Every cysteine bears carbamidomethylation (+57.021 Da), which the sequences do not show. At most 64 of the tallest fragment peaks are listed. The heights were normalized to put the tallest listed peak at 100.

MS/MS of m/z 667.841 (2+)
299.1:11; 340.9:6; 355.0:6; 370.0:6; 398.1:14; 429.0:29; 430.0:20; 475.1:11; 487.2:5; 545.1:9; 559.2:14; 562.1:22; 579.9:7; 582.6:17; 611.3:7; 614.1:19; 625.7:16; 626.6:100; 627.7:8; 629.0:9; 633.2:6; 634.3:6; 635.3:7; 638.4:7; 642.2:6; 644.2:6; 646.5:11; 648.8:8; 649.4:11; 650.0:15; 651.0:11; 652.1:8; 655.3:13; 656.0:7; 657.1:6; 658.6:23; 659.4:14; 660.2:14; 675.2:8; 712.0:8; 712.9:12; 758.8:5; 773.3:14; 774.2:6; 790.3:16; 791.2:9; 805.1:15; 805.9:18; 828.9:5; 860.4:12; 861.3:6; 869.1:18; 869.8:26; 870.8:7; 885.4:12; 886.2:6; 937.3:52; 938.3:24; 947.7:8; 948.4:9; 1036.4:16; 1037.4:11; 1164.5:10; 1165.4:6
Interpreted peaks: y8 (937.3); y8 M+1 (938.3); precursor-H2O++ (658.6); y5 (562.1); y11++ (582.6); y7 (790.3); y9 (1036.4); b8 (773.3); b5 (398.1); b9 (860.4); y9 M+1 (1037.4); b4 (299.1); y4 (475.1); y11 (1164.5); y7 M+1 (791.2); b6 or y5-NH3 (545.1); y6 (675.2); b8 M+1 (774.2); y11 M+1 (1165.4); a5 (370.0); b9 M+1 (861.3); b7-H2O (642.2)
Call: AVGAVFDISNADR
Confidence in the match: very strong, 99%
Not ruled out: none close
PTMs: none
Theoretical neutral mass: 1333.6626 Da
Share of listed intensity explained: 36%
Backbone bonds with an ion: 7 of 12
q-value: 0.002
Precursor neutral mass: 1333.667 Da
Peptide ends: one end was not made by the enzyme
Order taken from the database: A1-V2, G3-A4, N10-R13

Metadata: The proteins were cleaved with trypsin. The experiment used CID for fragmentation. Fragments were measured at unit resolution, so match them within 0.5 m/z.